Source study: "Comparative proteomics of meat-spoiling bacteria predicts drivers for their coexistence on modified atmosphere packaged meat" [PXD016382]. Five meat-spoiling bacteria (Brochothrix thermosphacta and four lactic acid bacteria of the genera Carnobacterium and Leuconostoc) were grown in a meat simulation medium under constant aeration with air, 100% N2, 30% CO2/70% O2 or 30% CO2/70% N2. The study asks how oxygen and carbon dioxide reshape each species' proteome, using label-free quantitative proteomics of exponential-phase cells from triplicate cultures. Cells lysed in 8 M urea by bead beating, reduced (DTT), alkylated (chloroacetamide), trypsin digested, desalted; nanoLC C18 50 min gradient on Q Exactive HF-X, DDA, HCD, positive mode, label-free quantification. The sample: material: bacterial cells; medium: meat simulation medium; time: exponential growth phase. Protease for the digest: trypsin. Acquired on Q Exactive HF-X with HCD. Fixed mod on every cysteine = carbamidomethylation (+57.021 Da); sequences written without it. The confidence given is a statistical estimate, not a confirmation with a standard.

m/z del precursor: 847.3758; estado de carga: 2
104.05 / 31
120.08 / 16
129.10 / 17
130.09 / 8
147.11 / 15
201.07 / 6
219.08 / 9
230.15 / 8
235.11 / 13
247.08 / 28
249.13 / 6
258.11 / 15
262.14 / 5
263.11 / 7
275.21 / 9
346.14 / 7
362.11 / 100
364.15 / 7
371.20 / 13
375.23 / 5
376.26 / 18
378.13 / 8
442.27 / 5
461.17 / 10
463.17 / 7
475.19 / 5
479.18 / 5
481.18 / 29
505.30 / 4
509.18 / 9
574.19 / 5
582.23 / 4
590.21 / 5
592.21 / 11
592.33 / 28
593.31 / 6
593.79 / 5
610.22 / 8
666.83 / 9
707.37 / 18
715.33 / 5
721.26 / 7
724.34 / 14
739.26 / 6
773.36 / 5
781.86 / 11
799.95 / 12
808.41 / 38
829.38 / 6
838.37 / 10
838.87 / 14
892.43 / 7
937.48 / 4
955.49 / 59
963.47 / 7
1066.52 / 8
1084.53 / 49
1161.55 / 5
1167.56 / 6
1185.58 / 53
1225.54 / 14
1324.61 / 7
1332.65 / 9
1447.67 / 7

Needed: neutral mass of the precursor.
Applying (m/z − 1.00728) × 2 yields 1692.737 Da.

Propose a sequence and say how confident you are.
MDDFTEFTDSETKK
Match confidence: almost certain, 99%

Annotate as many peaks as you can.
362.11 = b3; 955.49 = y8; 1185.58 = y10; 1084.53 = y9; 808.41 = y7; 104.05 = immonium M; 481.18 = a4; 247.08 = b2; 376.26 = y3; 707.37 = y6; 129.10 = y1-H2O; 120.08 = immonium F; 147.11 = y1; 838.87 = parent-H2O(2+)+i; 724.34 = y12(2+); 235.11 = DF-CO internal; 781.86 = y13(2+); 838.37 = parent-H2O(2+); 666.83 = y11(2+); 219.08 = a2; 275.21 = y2; 509.18 = b4; 1332.65 = y11; 230.15 = TK internal; 610.22 = b5; 1066.52 = y9-H2O; 130.09 = y1-NH3; 721.26 = b6-H2O; 263.11 = DF internal; 1447.67 = y12; 249.13 = FT internal; 739.26 = b6; 1167.56 = y10-H2O; 715.33 = y12-H2O(2+); 479.18 = DDFT internal; 582.23 = a5; 505.30 = y4; 937.48 = y8-H2O

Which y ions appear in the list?
y1, y2, y3, y4, y6, y7, y8, y9, y10, y11, y12 and y13.

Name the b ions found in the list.
b2, b3, b4, b5 and b6.